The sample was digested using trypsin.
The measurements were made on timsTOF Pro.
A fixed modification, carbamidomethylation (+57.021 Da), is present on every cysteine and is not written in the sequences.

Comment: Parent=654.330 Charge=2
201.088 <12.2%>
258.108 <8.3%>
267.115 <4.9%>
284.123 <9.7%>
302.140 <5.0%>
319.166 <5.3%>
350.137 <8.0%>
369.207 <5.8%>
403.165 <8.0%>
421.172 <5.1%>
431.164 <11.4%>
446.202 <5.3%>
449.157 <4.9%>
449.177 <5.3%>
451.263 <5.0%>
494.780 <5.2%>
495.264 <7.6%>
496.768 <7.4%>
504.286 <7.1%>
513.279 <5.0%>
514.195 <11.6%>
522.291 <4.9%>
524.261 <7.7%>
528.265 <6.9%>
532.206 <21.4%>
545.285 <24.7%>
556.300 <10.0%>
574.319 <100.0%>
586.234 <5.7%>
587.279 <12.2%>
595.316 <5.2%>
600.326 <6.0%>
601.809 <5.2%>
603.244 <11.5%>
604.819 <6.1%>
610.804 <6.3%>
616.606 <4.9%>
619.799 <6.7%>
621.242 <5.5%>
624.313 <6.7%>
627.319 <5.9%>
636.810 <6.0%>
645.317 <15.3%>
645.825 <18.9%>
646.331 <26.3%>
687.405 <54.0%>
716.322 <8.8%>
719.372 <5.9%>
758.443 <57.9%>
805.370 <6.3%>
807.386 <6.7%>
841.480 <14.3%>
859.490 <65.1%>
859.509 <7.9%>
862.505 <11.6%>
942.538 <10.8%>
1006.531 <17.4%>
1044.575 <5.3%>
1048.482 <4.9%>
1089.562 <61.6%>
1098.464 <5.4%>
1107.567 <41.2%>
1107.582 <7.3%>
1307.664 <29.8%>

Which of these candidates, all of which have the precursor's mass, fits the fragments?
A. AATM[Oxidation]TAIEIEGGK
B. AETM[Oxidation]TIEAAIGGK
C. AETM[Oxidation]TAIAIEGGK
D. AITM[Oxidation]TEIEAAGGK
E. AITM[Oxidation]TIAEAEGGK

AETM[Oxidation]TAIAIEGGK, labeled C.

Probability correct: 0.99
Labelled peaks:
m/z 201.088: b2
m/z 284.123: b3-H2O
m/z 302.140: b3
m/z 350.137: internal-TM[Oxidation]T
m/z 431.164: b4-H2O
m/z 449.177: b4
m/z 532.206: b5-H2O
m/z 545.285: y11-H2O^2+
m/z 556.300: y6-H2O
m/z 574.319: y6
m/z 603.244: b6-H2O
m/z 645.317: precursor-H2O^2+
m/z 645.825: precursor-NH3^2+
m/z 646.331: precursor-NH3^2+ isotope
m/z 687.405: y7
m/z 716.322: b7-H2O
m/z 758.443: y8
m/z 805.370: b8
m/z 841.480: y9-H2O
m/z 859.490: y9
m/z 1006.531: y10
m/z 1089.562: y11-H2O
m/z 1107.567: y11